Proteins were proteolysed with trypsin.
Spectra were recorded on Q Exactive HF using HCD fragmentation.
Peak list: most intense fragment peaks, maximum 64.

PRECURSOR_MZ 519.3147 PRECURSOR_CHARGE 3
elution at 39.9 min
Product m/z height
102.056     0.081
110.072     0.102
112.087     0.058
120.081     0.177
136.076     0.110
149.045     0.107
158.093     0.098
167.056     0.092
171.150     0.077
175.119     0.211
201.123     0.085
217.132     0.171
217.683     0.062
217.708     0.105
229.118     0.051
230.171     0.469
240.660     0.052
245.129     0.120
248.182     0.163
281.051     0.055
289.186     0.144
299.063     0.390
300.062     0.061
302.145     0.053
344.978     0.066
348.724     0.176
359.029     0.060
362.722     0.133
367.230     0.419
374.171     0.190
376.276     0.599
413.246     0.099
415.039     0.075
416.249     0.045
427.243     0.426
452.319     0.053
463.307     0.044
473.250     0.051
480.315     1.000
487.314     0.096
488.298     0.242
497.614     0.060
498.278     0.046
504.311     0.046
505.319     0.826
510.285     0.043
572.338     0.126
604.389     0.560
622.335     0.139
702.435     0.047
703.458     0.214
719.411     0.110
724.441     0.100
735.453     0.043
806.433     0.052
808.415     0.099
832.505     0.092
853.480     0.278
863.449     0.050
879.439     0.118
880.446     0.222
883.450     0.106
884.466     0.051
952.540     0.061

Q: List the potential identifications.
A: [TMT6plex]-HIPFEVVEK[TMT6plex] (confidence 0.99)

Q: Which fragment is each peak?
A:
Imm-E 102.06
Imm-H 110.07
Imm-F 120.08
internal EV-28 201.12
internal PF-28 217.13
internal EV 229.12
intact tag 230.17
b2^2+ 240.66
internal PF 245.13
b3^2+ 289.19
b4^2+ 362.72
b1 367.23
internal PFE 374.17
y1 376.28
b5^2+ 427.24
a2 452.32
b2 480.32
y2-18 487.31
y2-17 488.30
y2 505.32
y3 604.39
y4 703.46
b4 724.44
y5 832.51
b5 853.48
b6 952.54

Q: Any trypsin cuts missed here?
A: Zero missed sites.

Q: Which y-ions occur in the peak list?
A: y1, y2, y3, y4 and y5.

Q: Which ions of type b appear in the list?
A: b1, b2, b3, b4, b5 and b6.